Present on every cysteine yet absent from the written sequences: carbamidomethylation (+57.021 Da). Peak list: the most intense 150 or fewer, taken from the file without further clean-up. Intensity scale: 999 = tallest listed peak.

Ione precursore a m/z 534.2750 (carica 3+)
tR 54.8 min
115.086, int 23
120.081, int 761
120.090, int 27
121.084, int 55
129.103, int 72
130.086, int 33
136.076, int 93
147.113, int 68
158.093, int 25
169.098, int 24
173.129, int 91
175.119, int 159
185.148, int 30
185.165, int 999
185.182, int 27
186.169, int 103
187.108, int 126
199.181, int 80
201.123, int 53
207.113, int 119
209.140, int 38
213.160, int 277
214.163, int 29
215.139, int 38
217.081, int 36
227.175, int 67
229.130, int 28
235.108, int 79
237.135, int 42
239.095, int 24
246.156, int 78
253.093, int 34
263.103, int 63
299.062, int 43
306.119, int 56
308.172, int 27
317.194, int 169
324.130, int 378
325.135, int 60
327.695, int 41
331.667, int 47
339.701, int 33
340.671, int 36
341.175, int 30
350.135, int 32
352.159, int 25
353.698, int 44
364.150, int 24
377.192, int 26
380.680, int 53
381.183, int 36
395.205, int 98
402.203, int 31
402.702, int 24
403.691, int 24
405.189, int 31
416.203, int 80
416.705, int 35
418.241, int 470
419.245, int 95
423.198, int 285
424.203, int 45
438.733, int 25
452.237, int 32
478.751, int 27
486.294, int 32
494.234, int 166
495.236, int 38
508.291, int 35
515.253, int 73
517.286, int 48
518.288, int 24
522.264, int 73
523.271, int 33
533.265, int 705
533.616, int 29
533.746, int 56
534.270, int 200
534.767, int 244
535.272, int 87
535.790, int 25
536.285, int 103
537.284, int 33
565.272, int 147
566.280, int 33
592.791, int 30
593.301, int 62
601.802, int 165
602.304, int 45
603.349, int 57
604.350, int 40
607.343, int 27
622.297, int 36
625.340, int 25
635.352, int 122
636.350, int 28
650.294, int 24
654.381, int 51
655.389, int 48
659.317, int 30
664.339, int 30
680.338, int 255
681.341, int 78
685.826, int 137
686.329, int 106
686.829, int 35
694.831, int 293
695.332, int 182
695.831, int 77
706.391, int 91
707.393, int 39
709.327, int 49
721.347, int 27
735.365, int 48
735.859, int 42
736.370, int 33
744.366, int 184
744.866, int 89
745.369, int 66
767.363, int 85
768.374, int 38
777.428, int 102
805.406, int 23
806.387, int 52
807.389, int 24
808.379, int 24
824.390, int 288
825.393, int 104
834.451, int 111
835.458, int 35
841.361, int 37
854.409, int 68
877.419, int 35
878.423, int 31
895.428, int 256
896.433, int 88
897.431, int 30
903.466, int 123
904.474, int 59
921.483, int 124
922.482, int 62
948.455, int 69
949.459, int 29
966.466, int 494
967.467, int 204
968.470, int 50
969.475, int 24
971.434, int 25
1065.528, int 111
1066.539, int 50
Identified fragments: 175.119 = y(1) +R; 246.156 = y(2) +A; 317.194 = y(3) +A; 418.241 = y(4) +T; 680.338 = y(6) +FD; 340.671 = y(6)^2; 767.363 = y(7) +S; 824.390 = y(8) +G; 895.428 = y(9) +A; 966.466 = y(10) +A; 1065.528 = y(11) +V; 601.802 = y(12)^2 +H; 659.317 = y(13)^2 +D; 694.831 = y(14)^2 +A; 744.366 = y(15)^2 +V; 213.160 = b(2) +LV; 536.285 = b(5) +ADH; 635.352 = b(6) +V; 706.391 = b(7) +A; 353.698 = b(7)^2; 777.428 = b(8) +A; 834.451 = b(9) +G; 921.483 = b(10) +S; 158.093 = y(1)-NH3; 229.130 = y(2)-NH3; 515.253 = y(5)-H2O; 331.667 = y(6)-H2O^2; 806.387 = y(8)-H2O; 403.691 = y(8)-H2O^2; 877.419 = y(9)-H2O; 948.455 = y(10)-H2O; 592.791 = y(12)-H2O^2; 685.826 = y(14)-H2O^2; 735.365 = y(15)-H2O^2; 903.466 = b(10)-H2O; 452.237 = b(10)-H2O^2; 185.165 = a(2); 508.291 = a(5); 207.113 = internal SF-CO; 209.140 = internal HV-CO; 217.081 = internal DT; 235.108 = internal SF; 237.135 = internal HV; 253.093 = internal DH; 263.103 = internal FD; 308.172 = internal HVA; 324.130 = internal ADH; 350.135 = internal SFD; 364.150 = internal FDT; 423.198 = internal VADH; 120.081 = Imm-F; 121.084 = Imm-F M+1; 186.169 = a(2) M+1; 214.163 = b(2) M+1; 325.135 = internal ADH M+1; 341.175 = y(6)^2 M+1; 419.245 = y(4) M+1; 424.203 = internal VADH M+1; 537.284 = b(5) M+1; 602.304 = y(12)^2 M+1; 681.341 = y(6) M+1; 686.329 = y(14)-H2O^2 M+1; 686.829 = y(14)-H2O^2 M+2; 695.332 = y(14)^2 M+1; 695.831 = y(14)^2 M+2; 707.393 = b(7) M+1; 744.866 = y(15)^2 M+1; 745.369 = y(15)^2 M+2; 807.389 = y(8)-H2O M+1; 825.393 = y(8) M+1; 835.458 = b(9) M+1; 878.423 = y(9)-H2O M+1; 896.433 = y(9) M+1; 897.431 = y(9) M+2; 904.474 = b(10)-H2O M+1; 922.482 = b(10) M+1; 949.459 = y(10)-H2O M+1; 967.467 = y(10) M+1; 968.470 = y(10) M+2; 969.475 = y(10) M+3; 1066.539 = y(11) M+1
Proposed sequence: LVADHVAAGSFDTAAR
Posterior probability: 0.99
Competing matches: nothing close
Formula: C69H109N21O23 | Calculated mass: 1599.8005 Da | Mass error: +1.7 ppm | Source protein: Copa-1 (WBGene00093474, A0A2A6BLS7) | Species: Pristionchus pacificus | Measured neutral mass: 1599.803 Da

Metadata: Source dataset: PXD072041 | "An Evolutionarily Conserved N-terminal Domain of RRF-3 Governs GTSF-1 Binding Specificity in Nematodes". The study's record names Caenorhabditis briggsae and Pristionchus pacificus. Gravid adult lysate immunoprecipitation; short SDS-PAGE run, in-gel trypsin digestion, StageTip desalting; nano-LC C18 94 min gradient on Q Exactive Plus, top 10 data-dependent acquisition, label-free quantification with MaxQuant. The proteins had been digested by trypsin. Spectra were recorded on Q Exactive Plus using HCD fragmentation.